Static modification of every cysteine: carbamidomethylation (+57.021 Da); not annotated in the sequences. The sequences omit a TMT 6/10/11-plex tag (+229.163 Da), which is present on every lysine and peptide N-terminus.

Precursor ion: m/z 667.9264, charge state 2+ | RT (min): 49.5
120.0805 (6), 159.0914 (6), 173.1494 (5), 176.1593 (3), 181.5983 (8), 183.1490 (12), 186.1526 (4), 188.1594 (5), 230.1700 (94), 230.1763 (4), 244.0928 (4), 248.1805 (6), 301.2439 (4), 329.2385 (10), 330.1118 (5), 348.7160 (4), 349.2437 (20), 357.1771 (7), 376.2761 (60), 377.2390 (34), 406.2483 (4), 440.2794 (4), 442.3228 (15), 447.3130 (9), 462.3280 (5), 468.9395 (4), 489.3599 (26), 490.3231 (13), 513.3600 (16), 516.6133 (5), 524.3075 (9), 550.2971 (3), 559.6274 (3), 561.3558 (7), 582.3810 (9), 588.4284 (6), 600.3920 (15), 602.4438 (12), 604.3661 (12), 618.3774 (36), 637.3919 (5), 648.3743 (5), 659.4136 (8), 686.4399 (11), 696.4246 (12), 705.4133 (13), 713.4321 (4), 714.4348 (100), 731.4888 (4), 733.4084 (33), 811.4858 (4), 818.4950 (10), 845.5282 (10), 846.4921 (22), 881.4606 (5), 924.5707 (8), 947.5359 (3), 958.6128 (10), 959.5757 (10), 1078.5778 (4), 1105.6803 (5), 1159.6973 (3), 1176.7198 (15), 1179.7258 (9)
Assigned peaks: 230.1700 -> cleaved tag | 376.2761 -> y1 | 377.2390 -> b1 | 733.4084 -> b4 | 489.3599 -> y2 | 846.4921 -> b5 | 349.2437 -> a1 | 490.3231 -> b2 | 705.4133 -> a4 | 602.4438 -> y3 | 604.3661 -> b3 | 845.5282 -> y5 | 958.6128 -> y6 | 959.5757 -> b6 | 659.4136 -> p-NH3²⁺ | 357.1771 -> internal LNE | 120.0805 -> immonium F | 462.3280 -> a2 | 731.4888 -> y4
Putative peptide: FLNELLK [leaning]; alternatively FLNELIK [doubtful]
These differ only by I and L, which have the same mass.
Measured neutral mass: 1333.838 Da
Likely co-fragmented peptide: VLASNPIMESIGNAK/3 at m/z 668.05, with 442.3228 -> b2 | 447.3130 -> y2 | 513.3600 -> b3 | 561.3558 -> y3 | 600.3920 -> b4 | 618.3774 -> y4 | 714.4348 -> b5 | 811.4858 -> b6 | 818.4950 -> y6 | 924.5707 -> b7 | 947.5359 -> y7 | 1078.5778 -> y8

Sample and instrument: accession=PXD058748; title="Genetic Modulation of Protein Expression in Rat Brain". The analysed material came from Rattus norvegicus. The protease used was trypsin. Mass spectrometer Orbitrap Fusion, fragmentation HCD.